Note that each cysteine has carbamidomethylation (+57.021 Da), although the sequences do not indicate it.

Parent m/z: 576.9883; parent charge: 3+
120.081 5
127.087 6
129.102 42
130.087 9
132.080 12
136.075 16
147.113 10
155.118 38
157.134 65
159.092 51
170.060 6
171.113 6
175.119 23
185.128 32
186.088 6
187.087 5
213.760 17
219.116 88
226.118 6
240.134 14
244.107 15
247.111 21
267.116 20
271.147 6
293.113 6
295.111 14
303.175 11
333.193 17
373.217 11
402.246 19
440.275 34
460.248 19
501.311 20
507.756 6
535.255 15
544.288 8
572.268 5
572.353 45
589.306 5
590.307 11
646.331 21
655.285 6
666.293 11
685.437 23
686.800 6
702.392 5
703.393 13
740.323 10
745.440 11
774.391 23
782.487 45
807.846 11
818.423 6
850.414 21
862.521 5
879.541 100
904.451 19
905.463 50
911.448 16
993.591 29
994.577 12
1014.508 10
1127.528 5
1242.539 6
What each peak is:
m/z 136.08: Y immonium
m/z 157.13: a2
m/z 175.12: y1
m/z 185.13: b2
m/z 303.18: y2
m/z 402.25: y3
m/z 440.28: y8 2+
m/z 501.31: y4
m/z 535.26: YEKN internal
m/z 572.35: y5
m/z 685.44: y6
m/z 782.49: y7
m/z 850.41: b7
m/z 862.52: y8-NH3
m/z 879.54: y8
m/z 993.59: y9
Peptide call: ALMYEKNPPLAVVQR
Certainty: 0.99
Alternatives: nothing close
Modified residues: none; Elemental formula: C78H129N21O21S; Calculated monoisotopic mass: 1727.9393 Da; Precursor mass error: +2.2 ppm; Explained intensity: 41%; Backbone bonds with an ion: 10 of 14; Protein: Ras GTPase-activating-like protein IQGAP1 (DPMN_106592, A0A9D4K591); Location: 979-993; Species: Dreissena polymorpha; Stretches of unproven order: A1-L2, M3-K6

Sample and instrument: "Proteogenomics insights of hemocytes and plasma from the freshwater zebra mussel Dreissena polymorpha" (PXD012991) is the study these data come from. In terms of species, the sample is from Dreissena polymorpha. The proteins underwent trypsin digestion. Acquisition was done on Q Exactive.